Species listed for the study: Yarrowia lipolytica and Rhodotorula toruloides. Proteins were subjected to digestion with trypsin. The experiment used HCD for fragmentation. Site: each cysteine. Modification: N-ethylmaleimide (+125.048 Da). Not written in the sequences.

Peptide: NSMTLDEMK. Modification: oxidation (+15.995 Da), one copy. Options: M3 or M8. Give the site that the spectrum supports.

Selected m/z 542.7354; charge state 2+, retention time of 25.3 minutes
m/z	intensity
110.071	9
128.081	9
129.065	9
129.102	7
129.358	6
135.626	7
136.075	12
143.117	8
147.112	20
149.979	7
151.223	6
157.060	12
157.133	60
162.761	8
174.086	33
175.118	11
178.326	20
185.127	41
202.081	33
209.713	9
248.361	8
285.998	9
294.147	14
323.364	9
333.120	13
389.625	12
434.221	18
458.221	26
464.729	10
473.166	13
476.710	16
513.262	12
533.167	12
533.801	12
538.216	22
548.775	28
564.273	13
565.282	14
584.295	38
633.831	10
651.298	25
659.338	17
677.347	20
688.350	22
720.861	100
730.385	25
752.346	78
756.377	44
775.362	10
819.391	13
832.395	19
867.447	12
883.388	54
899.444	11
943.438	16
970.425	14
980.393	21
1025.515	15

Judged by y4 at 538.216, y5 at 651.298 and y6 at 752.346, the fit is to M8 and not to M3. Position of the modification: M8. Written out: NSMTLDEM[Oxidation]K.

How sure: secure
Assigned peaks:
  129.10 y1-H2O
  147.11 y1
  174.09 a2
  202.08 b2
  294.15 y2
  333.12 b3
  476.71 y8-H2O++
  538.22 y4
  651.30 y5
  688.35 y6-CH4SO
  752.35 y6
  819.39 y7-CH4SO
  883.39 y7
  970.43 y8